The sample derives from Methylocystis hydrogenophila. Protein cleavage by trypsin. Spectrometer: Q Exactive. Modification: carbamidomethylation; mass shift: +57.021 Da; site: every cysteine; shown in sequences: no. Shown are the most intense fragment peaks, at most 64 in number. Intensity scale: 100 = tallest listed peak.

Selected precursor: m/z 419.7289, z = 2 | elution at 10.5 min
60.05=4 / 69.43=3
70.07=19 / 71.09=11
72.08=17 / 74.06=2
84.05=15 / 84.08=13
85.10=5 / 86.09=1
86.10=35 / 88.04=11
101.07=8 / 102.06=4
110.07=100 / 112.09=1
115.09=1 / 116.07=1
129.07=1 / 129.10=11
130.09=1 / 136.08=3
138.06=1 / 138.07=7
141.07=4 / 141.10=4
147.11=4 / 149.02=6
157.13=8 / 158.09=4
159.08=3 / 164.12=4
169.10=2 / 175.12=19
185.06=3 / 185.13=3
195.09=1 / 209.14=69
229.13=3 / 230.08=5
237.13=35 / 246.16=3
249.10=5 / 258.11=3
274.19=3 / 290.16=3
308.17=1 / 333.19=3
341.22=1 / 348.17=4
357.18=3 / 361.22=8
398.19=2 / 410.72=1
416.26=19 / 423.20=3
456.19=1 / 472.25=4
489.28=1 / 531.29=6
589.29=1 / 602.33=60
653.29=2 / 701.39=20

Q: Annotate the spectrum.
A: 175.12 (y1), 246.16 (y2), 416.26 (y4), 531.29 (y5), 602.33 (y6), 701.39 (y7), 237.13 (b2), 308.17 (b3), 423.20 (b4), 158.09 (y1-17), 229.13 (y2-17), 290.16 (b3-18), 209.14 (a2), 410.72 (prec-18^2), 258.11 (int(ADA)), 357.18 (int(VADA)), 72.08 (immonium V), 88.04 (immonium D), 110.07 (immonium H), 112.09 (immonium R-17)

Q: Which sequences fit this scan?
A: HVADAVAR
How sure: near certain, 99%